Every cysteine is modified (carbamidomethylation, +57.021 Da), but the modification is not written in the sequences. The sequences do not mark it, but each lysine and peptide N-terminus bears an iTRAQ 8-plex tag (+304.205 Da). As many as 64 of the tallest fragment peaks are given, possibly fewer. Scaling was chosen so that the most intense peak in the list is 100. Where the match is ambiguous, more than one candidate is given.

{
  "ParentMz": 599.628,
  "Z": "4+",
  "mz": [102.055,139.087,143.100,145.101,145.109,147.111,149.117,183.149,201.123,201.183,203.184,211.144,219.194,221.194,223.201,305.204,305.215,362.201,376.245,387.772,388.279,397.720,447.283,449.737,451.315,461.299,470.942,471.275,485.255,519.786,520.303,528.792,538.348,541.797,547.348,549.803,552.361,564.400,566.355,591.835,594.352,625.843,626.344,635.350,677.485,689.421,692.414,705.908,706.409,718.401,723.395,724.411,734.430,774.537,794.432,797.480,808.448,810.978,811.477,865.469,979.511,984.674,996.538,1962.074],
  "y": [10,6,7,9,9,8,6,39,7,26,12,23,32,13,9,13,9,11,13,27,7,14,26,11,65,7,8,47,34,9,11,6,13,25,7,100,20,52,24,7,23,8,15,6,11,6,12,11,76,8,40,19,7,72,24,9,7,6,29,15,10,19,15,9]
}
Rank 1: AAFEAANKPLPILK (prob. 99%)
Formula: C91[13C]21H187N26[15N]3O27
Explained intensity: 52%
Backbone bonds with an ion: 12 of 13
Precursor neutral mass: 2394.483 Da
Fragment assignments:
| m/z | ion |
|---|---|
| 451.315 | y1 |
| 564.400 | y2 |
| 677.485 | y3 |
| 774.537 | y4 |
| 387.772 | y4^2+ |
| 984.674 | y6 |
| 376.245 | b1 |
| 447.283 | b2 |
| 594.352 | b3 |
| 723.395 | b4 |
| 794.432 | b5 |
| 865.469 | b6 |
| 979.511 | b7 |
| 706.409 | b8^2+ |
| 811.477 | b10^2+ |
| 566.355 | a3 |
| 183.149 | int. PL-CO |
| 211.144 | int. PL |
| 547.348 | int. NK |
| 689.421 | int. AANK |
| 102.055 | E immonium |
| 305.215 | cleaved tag |
| 388.279 | y4^2+ iso1 |
| 724.411 | b4 iso1 |

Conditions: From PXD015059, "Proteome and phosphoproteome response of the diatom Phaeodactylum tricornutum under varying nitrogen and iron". Organism: Phaeodactylum tricornutum. Recorded for this sample: material: cells; fraction: fraction 1. Acquisition was done on LTQ Orbitrap Velos.